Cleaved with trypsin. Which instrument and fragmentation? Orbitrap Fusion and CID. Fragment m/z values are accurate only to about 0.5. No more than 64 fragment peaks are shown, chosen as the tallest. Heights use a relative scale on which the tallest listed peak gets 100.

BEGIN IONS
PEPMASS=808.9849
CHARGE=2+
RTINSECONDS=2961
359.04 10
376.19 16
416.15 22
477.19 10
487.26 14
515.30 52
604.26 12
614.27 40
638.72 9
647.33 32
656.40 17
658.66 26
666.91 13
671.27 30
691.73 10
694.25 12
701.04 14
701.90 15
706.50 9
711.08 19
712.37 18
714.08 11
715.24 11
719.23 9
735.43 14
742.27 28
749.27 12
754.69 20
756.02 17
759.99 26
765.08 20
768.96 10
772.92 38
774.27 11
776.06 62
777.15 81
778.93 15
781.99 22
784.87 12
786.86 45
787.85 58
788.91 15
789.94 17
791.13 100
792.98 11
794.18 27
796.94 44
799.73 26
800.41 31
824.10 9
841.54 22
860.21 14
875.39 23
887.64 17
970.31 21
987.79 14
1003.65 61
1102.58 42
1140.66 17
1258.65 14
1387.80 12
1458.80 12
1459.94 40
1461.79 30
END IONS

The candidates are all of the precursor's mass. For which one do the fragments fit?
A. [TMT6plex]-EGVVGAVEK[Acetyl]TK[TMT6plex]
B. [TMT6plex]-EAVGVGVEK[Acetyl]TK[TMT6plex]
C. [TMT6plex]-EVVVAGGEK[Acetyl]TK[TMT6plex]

Answer A: [TMT6plex]-EGVVGAVEK[Acetyl]TK[TMT6plex].

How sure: 0.99
Matched peaks:
- y(7), 1003.65
- b(3), 515.30
- y(8), 1102.58
- b(4), 614.27
- y(3), 647.33
- b(5), 671.27
- b(6), 742.27
- precursor-18^2, 799.73
- y(5), 875.39
- b(2), 416.15
- b(7), 841.54
- b(8), 970.31
- b(9), 1140.66
- y(1), 376.19
- a(3), 487.26
- y(10), 1258.65
- b(1), 359.04
- y(2), 477.19